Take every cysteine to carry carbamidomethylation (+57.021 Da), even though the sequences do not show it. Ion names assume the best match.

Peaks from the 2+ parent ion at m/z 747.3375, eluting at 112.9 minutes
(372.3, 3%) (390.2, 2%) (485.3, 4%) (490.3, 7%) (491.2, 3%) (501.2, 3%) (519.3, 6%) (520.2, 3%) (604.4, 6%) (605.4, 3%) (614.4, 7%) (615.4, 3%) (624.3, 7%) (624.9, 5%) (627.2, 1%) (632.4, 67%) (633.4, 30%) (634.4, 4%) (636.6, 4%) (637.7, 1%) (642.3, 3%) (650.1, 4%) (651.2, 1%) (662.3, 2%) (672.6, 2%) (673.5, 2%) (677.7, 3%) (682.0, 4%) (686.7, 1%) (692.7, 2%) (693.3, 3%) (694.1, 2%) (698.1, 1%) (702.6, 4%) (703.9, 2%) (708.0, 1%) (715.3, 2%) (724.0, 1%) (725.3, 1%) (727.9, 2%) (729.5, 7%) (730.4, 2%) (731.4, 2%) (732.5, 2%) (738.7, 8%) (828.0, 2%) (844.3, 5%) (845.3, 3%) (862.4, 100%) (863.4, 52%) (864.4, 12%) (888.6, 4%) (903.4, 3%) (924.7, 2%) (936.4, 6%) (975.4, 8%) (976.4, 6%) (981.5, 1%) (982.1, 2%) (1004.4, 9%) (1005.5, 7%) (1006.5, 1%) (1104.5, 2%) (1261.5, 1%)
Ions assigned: b3-H2O 372.3, b3 390.2, y4 490.3, b4-H2O 501.2, b4 519.3, b4 13C 520.2, a5 604.4, b5-H2O 614.4, b5-H2O 13C 615.4, b5 632.4, b5 13C 633.4, b6 729.5, b6 13C 730.4, precursor-H2O++ 738.7, y7 862.4, y7 13C 863.4, y8 975.4, b8 1004.4, b8 13C 1005.5, b10 1261.5
Rank 1: FLEELPDCPCTL [0.99]
Modifications: only the fixed ones
Molecular formula: C65H100N14O22S2
Theoretical neutral mass: 1492.6578 Da
Error: +1.8 ppm
Intensity explained: 72%
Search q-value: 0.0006
Protein's organism: Homo sapiens
Measured neutral mass: 1492.660 Da
Termini: one end was not made by the enzyme

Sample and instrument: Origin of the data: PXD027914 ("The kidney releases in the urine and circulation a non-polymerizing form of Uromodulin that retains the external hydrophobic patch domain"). Sample species: Homo sapiens. Sample details: method: Orbitrap Fusion Lumos, chymotrypsin digest, CID. Peptides were produced with chymotrypsin as the protease. For these spectra the fragmentation method was CID. Fragment m/z values are accurate only to about 0.5.